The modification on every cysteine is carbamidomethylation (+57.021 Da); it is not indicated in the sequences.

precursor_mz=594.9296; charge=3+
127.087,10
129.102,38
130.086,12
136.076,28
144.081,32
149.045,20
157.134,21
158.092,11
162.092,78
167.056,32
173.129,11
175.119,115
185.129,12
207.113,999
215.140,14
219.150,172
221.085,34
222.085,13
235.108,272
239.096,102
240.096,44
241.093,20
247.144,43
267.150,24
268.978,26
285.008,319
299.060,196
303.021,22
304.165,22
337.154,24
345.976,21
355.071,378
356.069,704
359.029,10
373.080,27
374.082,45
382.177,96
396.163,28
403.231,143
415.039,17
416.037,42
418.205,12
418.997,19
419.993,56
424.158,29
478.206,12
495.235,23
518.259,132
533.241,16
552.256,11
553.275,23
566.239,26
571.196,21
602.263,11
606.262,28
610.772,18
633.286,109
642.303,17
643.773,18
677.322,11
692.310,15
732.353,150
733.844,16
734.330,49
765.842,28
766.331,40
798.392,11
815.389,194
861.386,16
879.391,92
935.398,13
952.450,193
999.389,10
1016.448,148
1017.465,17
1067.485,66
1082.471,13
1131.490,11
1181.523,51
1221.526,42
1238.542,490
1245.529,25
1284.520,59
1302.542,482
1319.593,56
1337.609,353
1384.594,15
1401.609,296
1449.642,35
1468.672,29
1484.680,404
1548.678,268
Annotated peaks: {"158.092": "y1-NH3", "175.119": "y1", "207.113": "a2", "219.150": "FV-CO internal", "235.108": "b2", "247.144": "FV internal", "304.165": "y2", "382.177": "b3", "403.231": "y3", "418.205": "FVGN internal", "424.158": "GNDH internal", "518.259": "y4", "566.239": "y9(2+)", "633.286": "y5", "692.310": "y12-H2O(2+)", "732.353": "y6", "765.842": "y13-H2O(2+)", "766.331": "y13-NH3(2+)", "815.389": "y7-CH4SO", "861.386": "y7-H2O", "879.391": "y7", "952.450": "y8-CH4SO", "1016.448": "y8", "1017.465": "y8 13C", "1067.485": "y9-CH4SO", "1181.523": "y10-CH4SO", "1238.542": "y11-CH4SO", "1245.529": "y10", "1284.520": "y11-H2O", "1302.542": "y11", "1337.609": "y12-CH4SO", "1384.594": "y12-NH3", "1401.609": "y12", "1484.680": "y13-CH4SO", "1548.678": "y13"}
Interpretation: SFFVGNDHM[Oxidation]VDDVER
P(correct): 99%
Mods: oxidation on M9
Molecular formula: C76H111N21O27S
Monoisotopic mass: 1781.7679 Da
Precursor mass error: -0.5 ppm
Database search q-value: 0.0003
Source protein: Fructose-1,6-bisphosphatase class 1 (fbp, A0A7H8UAK5)
Protein positions: 310-324
Observed mass: 1781.767 Da
Order not fixed by the main ion series: S1-F2

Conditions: Sample organism: Enterobacter cloacae. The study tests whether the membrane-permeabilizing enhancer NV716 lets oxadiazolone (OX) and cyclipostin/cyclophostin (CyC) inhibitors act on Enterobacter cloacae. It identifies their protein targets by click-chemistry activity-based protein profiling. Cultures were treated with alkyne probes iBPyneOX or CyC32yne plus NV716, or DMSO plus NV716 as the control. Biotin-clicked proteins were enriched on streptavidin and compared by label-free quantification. Sample conditions: strain: ATCC 23355; material: cell lysate; extract: streptavidin enrichment of click-labelled proteins. Proteins were digested with trypsin. What were the spectra measured on? Q Exactive Plus. Charge deconvolution was applied to those fragments whose charge was readable.